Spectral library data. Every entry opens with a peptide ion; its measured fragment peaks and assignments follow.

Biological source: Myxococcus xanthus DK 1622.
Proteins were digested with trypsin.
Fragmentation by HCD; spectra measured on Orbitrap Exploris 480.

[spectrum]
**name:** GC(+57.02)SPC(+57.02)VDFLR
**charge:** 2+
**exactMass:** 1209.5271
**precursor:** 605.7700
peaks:
254.151	6%
258.092	7%
258.144	15%
260.162	15%
276.156	16%
300.157	8%
305.092	9% b3+
343.203	8%
344.184	15%
346.181	7%
356.165	7%
357.176	22%
361.209	27%
369.178	7%
379.689	7%
389.241	13%
401.204	6%
405.208	11%
422.216	11%
428.252	8%
435.274	14% y3+
453.729	75% y7++
456.235	11%
464.195	11%
476.274	26%
485.286	11%
488.240	32% y8-H2O++
493.798	8%
497.247	19% y8++
498.234	7%
534.311	6%
547.311	45%
550.298	18% y4+
569.290	8%
587.325	9%
631.355	12% y5-H2O+
637.320	6%
646.378	48%
649.368	23% y5+
684.313	7%
687.897	7%
697.714	8%
700.265	17%
701.281	6%
752.417	10%
757.409	20%
758.371	18%
759.410	11%
775.421	96%
798.350	18%
808.434	8%
809.398	27% y6+
813.357	6%
823.340	7%
888.509	18%
899.396	9%
906.451	100% y7+
909.496	6%
910.367	16%
927.395	86%
969.564	37%
993.483	53% y8+
1040.481	8%
1169.530	9%
Estimated probability: 0.99